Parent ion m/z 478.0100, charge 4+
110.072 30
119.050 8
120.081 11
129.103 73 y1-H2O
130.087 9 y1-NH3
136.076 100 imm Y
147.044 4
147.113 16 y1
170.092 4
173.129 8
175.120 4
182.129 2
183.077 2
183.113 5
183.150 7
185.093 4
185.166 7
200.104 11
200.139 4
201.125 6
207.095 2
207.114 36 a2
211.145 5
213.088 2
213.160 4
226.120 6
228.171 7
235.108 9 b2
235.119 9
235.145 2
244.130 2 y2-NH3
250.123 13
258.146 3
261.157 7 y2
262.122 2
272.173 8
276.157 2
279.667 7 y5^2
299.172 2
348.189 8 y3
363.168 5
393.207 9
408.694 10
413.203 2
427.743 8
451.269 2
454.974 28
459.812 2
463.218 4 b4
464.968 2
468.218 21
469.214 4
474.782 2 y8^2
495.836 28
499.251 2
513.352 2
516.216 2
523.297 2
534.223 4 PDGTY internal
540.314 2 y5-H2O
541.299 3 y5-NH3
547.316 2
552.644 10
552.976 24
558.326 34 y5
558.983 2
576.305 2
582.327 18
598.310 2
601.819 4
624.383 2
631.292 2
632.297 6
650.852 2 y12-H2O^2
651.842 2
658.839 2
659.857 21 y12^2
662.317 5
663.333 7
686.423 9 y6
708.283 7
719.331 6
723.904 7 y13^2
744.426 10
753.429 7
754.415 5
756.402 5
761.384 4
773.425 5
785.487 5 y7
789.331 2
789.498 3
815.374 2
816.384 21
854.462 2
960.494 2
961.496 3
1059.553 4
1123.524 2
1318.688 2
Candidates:
  YAQ(+0.98)VKPDGTYVKPLSNK: tentative, 55%
  YAQVKPDGTYVKPLSNK isolated at M+1: tentative, 45%
Deamidation and a 13C precursor both add about 1 Da.
Protein: Peroxisomal acyl-coenzyme A oxidase 1 (ACOX1, Q15067)

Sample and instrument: Sample source (organism): Homo sapiens. The sample was digested using trypsin. The fragments were produced by HCD.